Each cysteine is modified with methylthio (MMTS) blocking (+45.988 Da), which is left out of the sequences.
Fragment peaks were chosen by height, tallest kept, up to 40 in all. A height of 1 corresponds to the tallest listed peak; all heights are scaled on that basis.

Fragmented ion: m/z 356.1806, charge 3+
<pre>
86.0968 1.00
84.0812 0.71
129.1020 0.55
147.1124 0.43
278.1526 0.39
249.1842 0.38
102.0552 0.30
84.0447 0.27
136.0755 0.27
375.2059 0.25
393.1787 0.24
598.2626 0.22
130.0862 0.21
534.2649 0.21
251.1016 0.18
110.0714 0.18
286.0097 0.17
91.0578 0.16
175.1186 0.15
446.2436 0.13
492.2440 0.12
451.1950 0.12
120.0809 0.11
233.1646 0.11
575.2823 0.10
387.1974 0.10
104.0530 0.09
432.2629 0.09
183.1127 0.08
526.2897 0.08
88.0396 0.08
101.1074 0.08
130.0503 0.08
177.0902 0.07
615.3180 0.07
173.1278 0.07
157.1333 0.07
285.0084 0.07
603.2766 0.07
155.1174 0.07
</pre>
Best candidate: KM(ox)VAEVDMK
Reliability: secure, 99%
Next best: none found
Modifications: oxidation on M2; Precursor error: +0.1 ppm; Intensity explained: 51%; Backbone bonds with an ion: 6 of 8; Source protein: Elongation factor 3A (YEF3, P16521); Location: 851-859; Taxon: Saccharomyces cerevisiae; Precursor neutral mass: 1065.520 Da; Peptide ends: one end was not made by the enzyme
Labelled peaks: {"immonium E-H2O": 84.0447, "immonium K-NH3": 84.0812, "immonium D": 88.0396, "a1": 101.1074, "immonium E": 102.0552, "immonium M": 104.0530, "y1-H2O": 129.1020, "y1-NH3": 130.0862, "y1": 147.1124, "y2": 278.1526, "b3": 375.2059, "y7-H2O++": 387.1974, "y3": 393.1787, "b4": 446.2436, "y4": 492.2440, "b5": 575.2823, "y5-H2O": 603.2766}

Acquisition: Taxon: Saccharomyces cerevisiae. Sample conditions: material: whole cell lysate, affinity pulldown eluate; medium: YPD; time: mid-exponential phase. Digestion protease: trypsin. Data were collected on Q Exactive.